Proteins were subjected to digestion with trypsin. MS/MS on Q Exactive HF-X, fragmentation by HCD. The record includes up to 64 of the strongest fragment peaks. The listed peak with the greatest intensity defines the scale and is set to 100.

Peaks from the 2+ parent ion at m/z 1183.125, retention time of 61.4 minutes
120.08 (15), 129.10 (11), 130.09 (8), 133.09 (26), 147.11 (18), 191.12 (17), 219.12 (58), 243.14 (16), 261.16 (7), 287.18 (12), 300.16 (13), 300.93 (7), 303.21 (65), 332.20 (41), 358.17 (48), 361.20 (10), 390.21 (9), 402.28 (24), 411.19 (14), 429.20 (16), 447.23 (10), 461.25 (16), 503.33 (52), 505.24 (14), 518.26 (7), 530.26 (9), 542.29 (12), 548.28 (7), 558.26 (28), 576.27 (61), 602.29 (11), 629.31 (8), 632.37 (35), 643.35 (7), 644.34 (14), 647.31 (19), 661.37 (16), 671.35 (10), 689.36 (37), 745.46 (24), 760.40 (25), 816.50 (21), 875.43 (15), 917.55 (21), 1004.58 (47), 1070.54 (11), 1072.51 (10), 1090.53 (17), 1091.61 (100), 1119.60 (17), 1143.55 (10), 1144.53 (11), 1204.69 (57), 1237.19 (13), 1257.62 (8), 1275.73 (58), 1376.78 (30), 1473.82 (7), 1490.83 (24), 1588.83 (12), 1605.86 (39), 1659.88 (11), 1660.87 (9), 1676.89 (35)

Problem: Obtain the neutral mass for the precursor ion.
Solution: It comes to 2364.235 Da, via (m/z − 1.00728) × 2.

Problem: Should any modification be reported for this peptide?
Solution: Nope.

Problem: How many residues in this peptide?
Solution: Residues: 23.

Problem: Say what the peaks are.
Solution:
mz,ion
120.08,immonium F
129.10,y1-H2O
130.09,y1-NH3
147.11,y1
191.12,a2
219.12,b2
243.14,int(IE)
261.16,int(FI)
300.16,int(DLA)
303.21,y3
332.20,b3
358.17,int(IED)
390.21,int(FIE)
402.28,y4
429.20,int(EDLA)
461.25,b4
503.33,y5
505.24,int(FIED)
548.28,a5
558.26,b5-H2O
576.27,b5
632.37,y6
661.37,a6
671.35,b6-H2O
689.36,b6
745.46,y7
760.40,b7
816.50,y8
875.43,b8
917.55,y9
1004.58,y10
1072.51,b10-H2O
1090.53,b10
1091.61,y11
1143.55,b11-H2O
1144.53,b11-NH3
1204.69,y12
1257.62,b12-NH3
1275.73,y13
1376.78,y14
1490.83,y15
1588.83,y16-NH3
1605.86,y16
1676.89,y17

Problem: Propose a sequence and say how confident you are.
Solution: AFIEDLADNTALSSTALETVGVK
Assignment confidence: high